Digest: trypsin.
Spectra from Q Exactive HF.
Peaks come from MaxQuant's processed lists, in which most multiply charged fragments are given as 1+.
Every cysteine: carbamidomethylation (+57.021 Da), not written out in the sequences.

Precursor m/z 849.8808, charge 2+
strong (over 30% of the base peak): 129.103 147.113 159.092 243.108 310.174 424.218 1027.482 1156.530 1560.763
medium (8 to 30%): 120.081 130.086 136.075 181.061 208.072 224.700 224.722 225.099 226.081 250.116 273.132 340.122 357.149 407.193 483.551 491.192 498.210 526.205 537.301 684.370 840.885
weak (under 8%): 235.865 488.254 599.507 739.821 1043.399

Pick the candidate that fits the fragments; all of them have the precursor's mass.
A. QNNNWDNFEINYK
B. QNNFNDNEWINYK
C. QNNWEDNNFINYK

C, which is QNNWEDNNFINYK. The b and y ions that match come to 6 for A, 6 for B and 9 for C.

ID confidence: 99%
Matched peaks: 147.113 is y1; 310.174 is y2; 424.218 is y3; 537.301 is y4; 684.370 is y5; 1027.482 is y8; 1156.530 is y9; 243.108 is b2; 357.149 is b3; 129.103 is y1-H2O; 130.086 is y1-NH3; 407.193 is y3-NH3; 225.099 is b2-H2O; 226.081 is b2-NH3; 340.122 is b3-NH3; 526.205 is b4-NH3; 120.081 is imm F; 136.075 is imm Y; 159.092 is imm W